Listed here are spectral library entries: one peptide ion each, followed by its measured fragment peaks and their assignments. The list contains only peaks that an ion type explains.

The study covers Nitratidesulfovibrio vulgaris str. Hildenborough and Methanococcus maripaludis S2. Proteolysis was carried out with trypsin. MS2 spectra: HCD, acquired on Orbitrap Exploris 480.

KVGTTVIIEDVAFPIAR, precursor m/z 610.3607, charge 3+
(102.056,215) (imm E)
(120.081,391) (imm F)
(175.120,116) (y1)
(228.651,193) (y4(2+))
(245.078,79) (int ED)
(302.186,74) (y5(2+))
(358.163,167) (int IED)
(439.271,73) (y4-NH3)
(456.295,924) (y4)
(586.358,335) (b6)
(603.364,735) (y5)
(674.402,1000) (y6)
(699.444,672) (b7)
(773.472,172) (y7)
(812.530,264) (b8)
(888.496,401) (y8)
(1017.539,208) (y9)
(1056.598,602) (b10)
(1226.705,91) (b12)
Chance of being right: 99%

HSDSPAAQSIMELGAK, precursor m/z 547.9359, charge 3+
(101.071,171) (imm Q)
(104.053,537) (imm M)
(110.071,126) (imm H)
(129.102,229) (y1-H2O)
(147.113,148) (y1)
(262.609,155) (b5(2+))
(275.172,164) (y3)
(333.645,131) (b7(2+))
(381.217,176) (y7(2+))
(388.256,241) (y4)
(389.166,126) (b8-NH3(2+))
(427.158,345) (b4)
(479.755,134) (y9-H2O(2+))
(595.248,1000) (b6)
(648.344,581) (y6)
(666.285,395) (b7)
(761.420,267) (y7)
(848.456,602) (y8)
(863.364,161) (b9-H2O)
(959.488,116) (y9-NH3)
Chance of being right: 99%

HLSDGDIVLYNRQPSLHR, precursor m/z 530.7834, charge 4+
(110.072,99) (imm H)
(136.076,66) (imm Y)
(175.120,135) (y1)
(223.157,48) (a2)
(251.151,109) (b2)
(286.142,31) (int GDI)
(495.769,27) (y8-NH3(2+))
(504.281,133) (y8(2+))
(510.233,43) (b5)
(512.299,27) (y4)
(577.302,73) (y9-NH3(2+))
(585.812,649) (y9(2+))
(607.250,48) (b6-H2O)
(609.352,75) (y5)
(625.260,520) (b6)
(633.844,97) (y10-NH3(2+))
(642.355,1000) (y10(2+))
(683.379,34) (y11-NH3(2+))
(691.889,417) (y11(2+))
(710.349,76) (a7)
(720.334,30) (b7-H2O)
(738.344,381) (b7)
(748.435,29) (y12(2+))
(837.414,114) (b8)
Chance of being right: 99%

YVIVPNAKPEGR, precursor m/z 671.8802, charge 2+
(136.076,48) (imm Y)
(185.165,39) (int VI-CO)
(213.161,22) (int VI)
(227.104,29) (int PE)
(232.142,32) (y2)
(235.145,144) (a2)
(263.140,372) (b2)
(376.225,330) (b3)
(411.239,25) (int PNAK)
(426.228,21) (y8-NH3(2+))
(434.737,346) (y8(2+))
(447.300,34) (a4)
(458.238,68) (y4)
(475.295,38) (b4)
(484.272,102) (y9(2+))
(540.814,38) (y10(2+))
(586.336,27) (y5)
(657.371,30) (y6)
(771.419,36) (y7)
(851.440,40) (y8-NH3)
(868.468,1000) (y8)
(967.537,134) (y9)
(1080.621,125) (y10)
Chance of being right: 99%